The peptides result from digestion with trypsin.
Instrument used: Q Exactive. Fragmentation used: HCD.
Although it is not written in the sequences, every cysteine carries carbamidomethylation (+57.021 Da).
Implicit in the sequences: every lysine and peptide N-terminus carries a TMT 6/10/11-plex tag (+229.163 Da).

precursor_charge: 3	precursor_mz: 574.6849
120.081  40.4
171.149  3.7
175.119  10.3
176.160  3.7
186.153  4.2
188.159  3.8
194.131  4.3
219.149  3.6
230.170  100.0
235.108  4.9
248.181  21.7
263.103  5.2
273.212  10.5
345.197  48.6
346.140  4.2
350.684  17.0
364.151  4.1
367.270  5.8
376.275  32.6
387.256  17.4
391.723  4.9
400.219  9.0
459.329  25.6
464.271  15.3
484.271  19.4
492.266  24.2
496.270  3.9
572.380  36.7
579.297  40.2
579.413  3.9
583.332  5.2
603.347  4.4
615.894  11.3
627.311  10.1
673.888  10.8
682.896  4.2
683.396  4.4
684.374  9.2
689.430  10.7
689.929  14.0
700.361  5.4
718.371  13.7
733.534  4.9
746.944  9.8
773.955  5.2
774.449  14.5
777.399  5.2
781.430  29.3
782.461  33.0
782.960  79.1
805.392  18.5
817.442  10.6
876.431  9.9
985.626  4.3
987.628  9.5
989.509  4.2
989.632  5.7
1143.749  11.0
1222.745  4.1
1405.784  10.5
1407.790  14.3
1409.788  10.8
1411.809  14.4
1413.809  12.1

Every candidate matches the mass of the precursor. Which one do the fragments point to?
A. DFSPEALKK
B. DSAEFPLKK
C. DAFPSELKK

Answer: A
Match counts for b and y ions: 15 for A, 8 for B and 8 for C.

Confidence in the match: almost certain
Peaks accounted for:
376.275: y1
733.534: y2
367.270: y2 2+
459.329: y4 2+
1143.749: y6
572.380: y6 2+
615.894: y7 2+
689.430: y8 2+
345.197: b1
492.266: b2
579.297: b3
805.392: b5
876.431: b6
989.509: b7
673.888: b8 2+
464.271: a2
777.399: a5
120.081: imm. F
230.170: tag ion
689.929: y8 2+ M+1